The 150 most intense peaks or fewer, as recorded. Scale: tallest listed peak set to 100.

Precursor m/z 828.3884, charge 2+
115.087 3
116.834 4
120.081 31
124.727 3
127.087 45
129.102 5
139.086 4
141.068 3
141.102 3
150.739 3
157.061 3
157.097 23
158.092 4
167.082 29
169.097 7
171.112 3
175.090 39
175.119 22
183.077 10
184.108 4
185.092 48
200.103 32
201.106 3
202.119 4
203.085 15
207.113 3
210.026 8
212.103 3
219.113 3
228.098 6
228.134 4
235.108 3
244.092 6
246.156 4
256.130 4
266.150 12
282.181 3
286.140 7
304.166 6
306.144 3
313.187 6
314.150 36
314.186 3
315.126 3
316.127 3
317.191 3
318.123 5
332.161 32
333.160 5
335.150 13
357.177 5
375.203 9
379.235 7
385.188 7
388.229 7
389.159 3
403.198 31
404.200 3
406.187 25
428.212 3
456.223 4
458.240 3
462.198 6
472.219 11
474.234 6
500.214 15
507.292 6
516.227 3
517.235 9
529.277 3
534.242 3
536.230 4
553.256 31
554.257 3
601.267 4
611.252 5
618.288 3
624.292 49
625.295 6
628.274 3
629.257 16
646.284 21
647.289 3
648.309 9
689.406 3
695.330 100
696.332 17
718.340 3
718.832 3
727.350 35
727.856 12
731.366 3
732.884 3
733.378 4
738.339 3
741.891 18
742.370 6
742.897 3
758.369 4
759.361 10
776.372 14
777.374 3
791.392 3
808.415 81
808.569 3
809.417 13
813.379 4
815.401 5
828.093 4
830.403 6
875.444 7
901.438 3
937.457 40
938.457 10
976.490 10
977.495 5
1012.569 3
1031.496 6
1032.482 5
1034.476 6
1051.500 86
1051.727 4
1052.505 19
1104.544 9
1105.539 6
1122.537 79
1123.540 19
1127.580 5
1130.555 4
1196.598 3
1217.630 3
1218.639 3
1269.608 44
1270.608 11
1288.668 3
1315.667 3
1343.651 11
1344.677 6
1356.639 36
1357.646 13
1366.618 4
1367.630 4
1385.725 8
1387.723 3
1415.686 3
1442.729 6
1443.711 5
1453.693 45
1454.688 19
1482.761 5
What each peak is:
mz,ion
175.119,y1 +R
335.150,y2 +C(+57.02)
406.187,y3 +A
553.256,y4 +F
624.292,y5 +A
695.330,y6 +A
808.415,y7 +I
937.457,y8 +E
1051.500,y9 +N
1122.537,y10 +A
1269.608,y11 +F
1356.639,y12 +S
1453.693,y13 +P
727.350,y13^2+
203.085,b2 +AM
534.242,b5 +PSF
1032.482,b10
158.092,y1-17
318.123,y2-17
389.159,y3-17
536.230,y4-17
791.392,y7-17
1034.476,y9-17
718.340,y13-18^2+
718.832,y13-17^2+
516.227,b5-18
175.090,a2
157.097,internal PS-28
167.082,internal PS-18
185.092,internal PS
207.113,internal SF-28
219.113,internal FA
235.108,internal SF
244.092,internal NE
306.144,internal SFA
314.150,internal PSF-18
332.161,internal PSF
357.177,internal NEI
403.198,internal PSFA
428.212,internal ANEI
462.198,internal FANE
646.284,internal PSFANE
120.081,immonium F
404.200,internal PSFA isotope
554.257,y4 isotope
625.295,y5 isotope
647.289,internal PSFANE isotope
696.332,y6 isotope
727.856,y13^2+ isotope
809.417,y7 isotope
938.457,y8 isotope
1052.505,y9 isotope
1123.540,y10 isotope
1270.608,y11 isotope
1357.646,y12 isotope
1454.688,y13 isotope
First choice: AMPSFANEIAAFAC(+57.02)R
Conf.: 0.99
Lower-ranked matches: none
Modifications: carbamidomethylation on C14 | Calculated monoisotopic mass: 1654.7596 Da | Precursor mass error: +1.6 ppm | Explained intensity: 68% | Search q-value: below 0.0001 | Taxon: Leishmania tarentolae | Order taken from the database: A1-M2

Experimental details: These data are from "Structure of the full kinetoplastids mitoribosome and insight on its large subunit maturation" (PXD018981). The study covers Leishmania tarentolae and Trypanosoma cruzi cruzi. Peptides were produced with trypsin as the protease. Instrument: Q Exactive; fragmentation: HCD.